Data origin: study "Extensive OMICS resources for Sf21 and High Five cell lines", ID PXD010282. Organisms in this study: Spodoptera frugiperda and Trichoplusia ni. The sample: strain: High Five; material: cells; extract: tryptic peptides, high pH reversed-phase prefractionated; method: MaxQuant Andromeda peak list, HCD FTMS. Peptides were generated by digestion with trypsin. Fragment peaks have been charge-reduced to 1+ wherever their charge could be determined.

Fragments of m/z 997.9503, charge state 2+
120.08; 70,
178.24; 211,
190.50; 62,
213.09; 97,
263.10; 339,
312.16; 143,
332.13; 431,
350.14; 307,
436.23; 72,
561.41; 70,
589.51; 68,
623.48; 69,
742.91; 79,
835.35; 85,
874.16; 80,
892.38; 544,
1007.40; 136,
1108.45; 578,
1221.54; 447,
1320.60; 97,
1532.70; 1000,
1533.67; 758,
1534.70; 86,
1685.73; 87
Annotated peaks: y9 at 835.35; y10 +G at 892.38; y11 +N[Deamidated] at 1007.40; y12 +T at 1108.45; y13 +L at 1221.54; y14 +V at 1320.60; y16 +PD at 1532.70; b2 +FD at 263.10; b3 +S at 350.14; b3-H2O at 332.13; int PD at 213.09; int PDV at 312.16; imm F at 120.08
Proposed sequence: FDSIPDVLTN[Deamidated]GGGESEGGSR
Assignment confidence: very likely, 90%
Modifications: deamidation on N10; Precursor mass error: -0.2 ppm; Matched intensity: 72%; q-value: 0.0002; Species: Trichoplusia ni; Neutral mass: 1993.886 Da; Residues whose order the peaks leave open: F1-D2, P5-D6, G12-R20